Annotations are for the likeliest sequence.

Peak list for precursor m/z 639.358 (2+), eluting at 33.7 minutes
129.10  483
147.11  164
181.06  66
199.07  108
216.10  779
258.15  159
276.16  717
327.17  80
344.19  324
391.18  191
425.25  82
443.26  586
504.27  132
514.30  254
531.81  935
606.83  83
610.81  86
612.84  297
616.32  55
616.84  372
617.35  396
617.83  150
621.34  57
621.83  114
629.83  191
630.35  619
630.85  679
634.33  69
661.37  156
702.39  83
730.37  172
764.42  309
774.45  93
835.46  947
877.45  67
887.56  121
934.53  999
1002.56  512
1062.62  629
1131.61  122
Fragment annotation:
147.11  y1+
276.16  y2+
391.18  y3+
504.27  y4+
617.35  y5+
764.42  y6+
835.46  y7+
934.53  y8+
1062.62  y9+
531.81  y9++
216.10  b2+
344.19  b3+
443.26  b4+
514.30  b5+
661.37  b6+
774.45  b7+
1002.56  b9+
1131.61  b10+
129.10  y1-H2O+
258.15  y2-H2O+
199.07  b2-NH3+
327.17  b3-NH3+
425.25  b4-H2O+
630.85  prec-NH3++
Proposed peptides: {"SQKVAFLLDEK": 0.99}
Monoisotopic mass: 1276.7027 Da | Intensity explained: 79%

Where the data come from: The sample: run type: standard. Note that fragmentation was by HCD. Sample: chemically synthesised peptides.